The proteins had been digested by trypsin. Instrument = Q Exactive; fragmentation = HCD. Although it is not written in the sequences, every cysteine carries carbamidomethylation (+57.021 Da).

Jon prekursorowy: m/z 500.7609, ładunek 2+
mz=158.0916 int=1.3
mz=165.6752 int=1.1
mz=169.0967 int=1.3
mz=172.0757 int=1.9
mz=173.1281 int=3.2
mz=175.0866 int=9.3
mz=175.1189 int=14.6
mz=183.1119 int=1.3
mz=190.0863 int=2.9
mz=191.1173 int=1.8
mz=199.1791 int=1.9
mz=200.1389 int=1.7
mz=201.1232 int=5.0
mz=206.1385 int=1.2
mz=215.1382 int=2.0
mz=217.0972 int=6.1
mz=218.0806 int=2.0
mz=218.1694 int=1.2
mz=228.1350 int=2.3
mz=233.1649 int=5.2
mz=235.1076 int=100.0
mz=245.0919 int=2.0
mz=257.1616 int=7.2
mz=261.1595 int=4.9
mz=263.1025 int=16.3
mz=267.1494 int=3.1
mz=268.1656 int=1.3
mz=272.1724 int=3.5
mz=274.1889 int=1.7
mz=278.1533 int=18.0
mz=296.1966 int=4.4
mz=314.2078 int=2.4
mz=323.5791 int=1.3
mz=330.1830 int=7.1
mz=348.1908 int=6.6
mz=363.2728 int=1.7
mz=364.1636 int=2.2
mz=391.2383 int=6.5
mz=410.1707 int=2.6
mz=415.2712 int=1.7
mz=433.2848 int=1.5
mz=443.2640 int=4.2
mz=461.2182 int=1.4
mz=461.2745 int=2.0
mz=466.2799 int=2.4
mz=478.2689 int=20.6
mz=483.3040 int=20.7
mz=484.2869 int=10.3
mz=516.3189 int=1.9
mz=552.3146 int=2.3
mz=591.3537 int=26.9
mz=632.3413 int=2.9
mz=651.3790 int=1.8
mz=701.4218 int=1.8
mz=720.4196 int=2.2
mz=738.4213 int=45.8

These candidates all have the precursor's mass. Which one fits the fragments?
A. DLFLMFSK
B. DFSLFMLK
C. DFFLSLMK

C. Matching b and y ions: 0 for A, 4 for B and 7 for C.

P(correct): 99%
Ions assigned:
int. LS-CO: 173.1281
int. LS-H2O: 183.1119
int. LS: 201.1232
int. FL-CO: 233.1649
a2+: 235.1076
b2-H2O+: 245.0919
int. FL: 261.1595
b2+: 263.1025
y2+: 278.1533
int. LSL-H2O: 296.1966
int. LSL: 314.2078
int. FLS-H2O: 330.1830
int. FLS: 348.1908
y3+: 391.2383
b3+: 410.1707
int. FLSL: 461.2745
y4+: 478.2689
y5+: 591.3537
y6+: 738.4213